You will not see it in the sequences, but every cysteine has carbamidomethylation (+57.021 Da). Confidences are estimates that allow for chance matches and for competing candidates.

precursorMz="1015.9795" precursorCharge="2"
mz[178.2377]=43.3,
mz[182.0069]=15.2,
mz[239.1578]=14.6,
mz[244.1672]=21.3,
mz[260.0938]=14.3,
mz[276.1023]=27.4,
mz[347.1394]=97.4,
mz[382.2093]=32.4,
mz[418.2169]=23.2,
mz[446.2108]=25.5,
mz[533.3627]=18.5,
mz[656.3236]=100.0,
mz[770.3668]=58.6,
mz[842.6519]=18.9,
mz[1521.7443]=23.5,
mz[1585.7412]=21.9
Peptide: GAM(+15.99)AVVDGNVM(+15.99)AINPGEEPK (0.90)
Mods: oxidation on M3 and oxidation on M11; Formula: C84H139N23O31S2; Calculated mass: 2029.9449 Da; Precursor error: -0.2 ppm; Matched intensity: 69%; Neutral mass: 2029.944 Da; Order taken from the database: G1-M3, V6-I13, P15-E18, P19-K20
Assigned peaks:
mz,ion
244.1672,y2
276.1023,b3
347.1394,b4
382.2093,b5-CH4SO
446.2108,b5
656.3236,y6
770.3668,y7
1585.7412,y15

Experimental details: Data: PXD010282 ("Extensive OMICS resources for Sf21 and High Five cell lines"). Organisms in this study: Spodoptera frugiperda and Trichoplusia ni. Experimental condition: strain: High Five; material: cells; extract: tryptic peptides, high pH reversed-phase prefractionated; method: MaxQuant Andromeda peak list, HCD FTMS. The digestion used trypsin. Multiply charged fragments may be listed at their singly charged m/z, since the data were charge-deconvoluted.